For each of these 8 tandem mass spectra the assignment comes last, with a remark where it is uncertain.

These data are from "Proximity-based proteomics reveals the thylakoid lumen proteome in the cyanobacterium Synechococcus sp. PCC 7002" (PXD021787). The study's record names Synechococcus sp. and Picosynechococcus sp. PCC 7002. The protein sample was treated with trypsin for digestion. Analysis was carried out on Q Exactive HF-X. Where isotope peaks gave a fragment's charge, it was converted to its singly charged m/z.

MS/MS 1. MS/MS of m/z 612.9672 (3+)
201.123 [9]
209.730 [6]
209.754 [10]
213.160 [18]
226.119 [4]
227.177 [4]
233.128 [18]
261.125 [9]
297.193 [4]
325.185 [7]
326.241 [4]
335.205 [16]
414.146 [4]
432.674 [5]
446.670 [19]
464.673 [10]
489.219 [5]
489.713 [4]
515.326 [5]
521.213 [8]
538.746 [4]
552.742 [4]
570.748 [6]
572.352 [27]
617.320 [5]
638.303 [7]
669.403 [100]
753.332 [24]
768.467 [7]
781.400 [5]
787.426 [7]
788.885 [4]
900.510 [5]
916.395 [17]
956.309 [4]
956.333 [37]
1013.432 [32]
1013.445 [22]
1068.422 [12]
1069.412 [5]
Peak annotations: 669.403 y7, 956.333 b8, 572.352 y6, 213.160 IV internal, 233.128 a2, 335.205 y7^2+, 261.125 b2, 768.467 y8, 325.185 VPGA internal, 1069.412 b9, 617.320 y12^2+, 515.326 y5, 788.885 y15^2+, 226.119 PGA internal
Possible identities: {"LM[Oxidation]VEDGQEIVPGAVVAR with a calcium ion in place of two protons (+37.947 Da) (unlocalised)": 0.40}
Neutral mass: 1835.880 Da

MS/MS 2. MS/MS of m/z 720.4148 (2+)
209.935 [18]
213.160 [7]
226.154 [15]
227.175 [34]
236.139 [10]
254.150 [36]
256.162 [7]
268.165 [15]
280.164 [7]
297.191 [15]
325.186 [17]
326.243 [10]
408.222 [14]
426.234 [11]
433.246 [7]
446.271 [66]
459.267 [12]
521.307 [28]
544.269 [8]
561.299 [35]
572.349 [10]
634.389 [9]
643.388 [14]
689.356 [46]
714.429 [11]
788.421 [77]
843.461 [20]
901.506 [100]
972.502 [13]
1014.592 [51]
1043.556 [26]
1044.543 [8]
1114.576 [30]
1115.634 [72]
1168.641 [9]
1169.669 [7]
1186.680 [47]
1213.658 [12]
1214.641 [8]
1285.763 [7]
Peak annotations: 901.506 y8, 788.421 y7, 1115.634 y10, 446.271 y4, 1014.592 y9, 1186.680 y11, 689.356 y6, 254.150 b3, 561.299 y5, 227.175 LL internal, 521.307 b6-H2O, 325.186 b4, 226.154 a3, 268.165 PVA internal, 297.191 a4, 408.222 b5-H2O, 426.234 b5, 326.243 LLV internal, 236.139 b3-H2O, 634.389 b7-H2O, 544.269 y5-NH3, 213.160 LV internal
Possible identities: {"GPVATLLVQN[Deamidated]GTLR": 0.99}
Elemental formula: C63H110N18O20
Calculated monoisotopic mass: 1438.8144 Da
Mass error: +0.5 ppm
Neutral mass: 1438.815 Da

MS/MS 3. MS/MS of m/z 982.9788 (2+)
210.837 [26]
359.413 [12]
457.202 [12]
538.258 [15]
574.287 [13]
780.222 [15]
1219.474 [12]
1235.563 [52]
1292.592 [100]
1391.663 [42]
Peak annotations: 1292.592 y12, 1235.563 y11, 1391.663 y13, 574.287 b6, 457.202 b5-H2O
Possible identities: {"NTTSAVVGPSGVNEGW[Oxidation]AFR": 0.35, "NTTSAVVGP[Oxidation]SGVNEGWAFR": 0.05}
Too few site-determining ions to place the modification firmly.
Neutral mass: 1963.943 Da

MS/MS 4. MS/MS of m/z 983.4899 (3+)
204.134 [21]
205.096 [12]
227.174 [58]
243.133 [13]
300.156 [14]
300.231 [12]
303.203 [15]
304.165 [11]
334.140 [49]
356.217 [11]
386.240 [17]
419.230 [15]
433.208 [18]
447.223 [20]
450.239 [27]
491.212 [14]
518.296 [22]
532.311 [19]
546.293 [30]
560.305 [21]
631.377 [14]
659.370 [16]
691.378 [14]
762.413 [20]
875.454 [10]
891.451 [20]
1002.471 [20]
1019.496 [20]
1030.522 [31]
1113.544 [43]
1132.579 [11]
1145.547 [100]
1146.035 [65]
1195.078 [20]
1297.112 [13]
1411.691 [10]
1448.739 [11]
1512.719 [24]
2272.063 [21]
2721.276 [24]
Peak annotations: 1145.547 y21^2+, 227.174 b2, 334.140 EGF internal, 1113.544 y21-CH4SO^2+, 546.293 y5-NH3, 450.239 y4, 1512.719 y14, 560.305 b5, 2272.063 y21-H2O, 204.134 y2, 891.451 y9, 447.223 LEGF internal, 762.413 y8, 1195.078 y22^2+, 532.311 a5, 433.208 y4-NH3, 386.240 y4-CH4SO, 659.370 b6, 303.203 y3, 631.377 a6, 691.378 y7, 300.156 LEG internal, 491.212 PTYE internal, 243.133 LE internal, 1297.112 y24^2+, 205.096 GF internal, 304.165 GFV internal, 1448.739 y14-CH4SO, 356.217 b3, 1411.691 y13
Possible identities: {"ILEGFVPTYESTVTQELQEAGAIM[Oxidation]VGK with a sodium ion in place of a proton (+21.982 Da) (unlocalised)": 0.40}
Neutral mass: 2947.448 Da

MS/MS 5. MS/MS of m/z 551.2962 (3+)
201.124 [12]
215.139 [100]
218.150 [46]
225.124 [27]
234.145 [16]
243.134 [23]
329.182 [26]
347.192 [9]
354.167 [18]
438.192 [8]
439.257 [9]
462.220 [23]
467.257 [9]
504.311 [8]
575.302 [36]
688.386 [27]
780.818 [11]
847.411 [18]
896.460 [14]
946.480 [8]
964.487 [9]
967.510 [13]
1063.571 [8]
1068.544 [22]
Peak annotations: none made
Possible identities: none found
Neutral mass: 1650.867 Da

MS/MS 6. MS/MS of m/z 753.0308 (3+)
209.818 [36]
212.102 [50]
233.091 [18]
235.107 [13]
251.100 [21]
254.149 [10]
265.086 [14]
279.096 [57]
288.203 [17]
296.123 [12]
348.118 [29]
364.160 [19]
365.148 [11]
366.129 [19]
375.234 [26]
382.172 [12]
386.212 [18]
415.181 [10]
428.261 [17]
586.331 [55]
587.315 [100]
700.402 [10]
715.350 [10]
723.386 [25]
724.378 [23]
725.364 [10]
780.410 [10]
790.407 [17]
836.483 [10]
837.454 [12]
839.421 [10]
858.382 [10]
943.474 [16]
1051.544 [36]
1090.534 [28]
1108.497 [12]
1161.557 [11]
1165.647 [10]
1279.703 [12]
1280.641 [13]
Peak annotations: 587.315 y5, 212.102 b2, 348.118 SYD-H2O internal, 375.234 y3, 724.378 y6, 366.129 SYD internal, 790.407 y14^2+, 1280.641 y11, 382.172 b4-H2O, 296.123 b3-NH3, 837.454 y7, 839.421 y15-NH3^2+, 1165.647 y10, 415.181 DGEL internal
Possible identities: {"NPTSYDGELDLSQLHPN[Deamidated]TVR": 0.85}
Elemental formula: C96H149N27O36
Calculated monoisotopic mass: 2256.0659 Da
Mass error: +2.1 ppm
Neutral mass: 2256.071 Da

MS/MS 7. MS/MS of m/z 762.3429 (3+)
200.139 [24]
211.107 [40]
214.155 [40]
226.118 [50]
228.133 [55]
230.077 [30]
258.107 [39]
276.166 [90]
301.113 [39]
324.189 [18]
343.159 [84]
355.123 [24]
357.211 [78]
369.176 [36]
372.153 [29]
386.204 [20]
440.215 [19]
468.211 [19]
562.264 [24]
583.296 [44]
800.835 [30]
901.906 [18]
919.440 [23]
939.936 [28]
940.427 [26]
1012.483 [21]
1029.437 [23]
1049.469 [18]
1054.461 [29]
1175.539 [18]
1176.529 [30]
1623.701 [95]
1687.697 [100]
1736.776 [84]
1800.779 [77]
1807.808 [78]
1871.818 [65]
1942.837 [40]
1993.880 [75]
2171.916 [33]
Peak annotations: 1687.697 y15, 1623.701 y15-CH4SO, 343.159 b3, 1736.776 y16-CH4SO, 1807.808 y17-CH4SO, 1800.779 y16, 1993.880 y19-CH4SO, 1871.818 y17, 228.133 b2, 583.296 y5, 1942.837 y18, 211.107 b2-NH3, 301.113 NDA internal, 258.107 DAA internal, 2171.916 y20, 800.835 y14^2+, 200.139 a2, 1029.437 y19^2+, 1012.483 y10-CH4SO, 468.211 b5-NH3
Possible identities: {"LNDAALSFEPETSSAM[Oxidation]GFGFR, carrying a sodium ion in place of a proton (+21.982 Da) at an undetermined site": 0.40}
Neutral mass: 2284.007 Da

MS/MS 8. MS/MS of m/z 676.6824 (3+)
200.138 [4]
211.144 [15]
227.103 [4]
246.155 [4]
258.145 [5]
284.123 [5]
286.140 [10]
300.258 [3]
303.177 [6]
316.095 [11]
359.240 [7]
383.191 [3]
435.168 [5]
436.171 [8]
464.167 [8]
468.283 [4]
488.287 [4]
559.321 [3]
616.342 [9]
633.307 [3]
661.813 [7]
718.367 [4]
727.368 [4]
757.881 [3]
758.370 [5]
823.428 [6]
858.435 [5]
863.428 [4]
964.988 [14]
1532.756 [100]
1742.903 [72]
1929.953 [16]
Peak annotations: 1532.756 y14, 1742.903 y16, 211.144 PI internal, 964.988 y18^2+, 286.140 b3, 616.342 y6, 661.813 y12^2+, 359.240 y3, 823.428 y15^2+, 858.435 y8, 258.145 a3, 284.123 GEP internal, 758.370 y14-NH3^2+, 488.287 y4, 727.368 y7-NH3, 227.103 EP internal, 718.367 y13^2+, 246.155 y2, 559.321 y5, 757.881 y14-H2O^2+, 383.191 b4
Possible identities: {"VGEPIPLAELENQGAELAR + a sodium ion in place of a proton (+21.982 Da) (site open)": 0.90}
Neutral mass: 2027.025 Da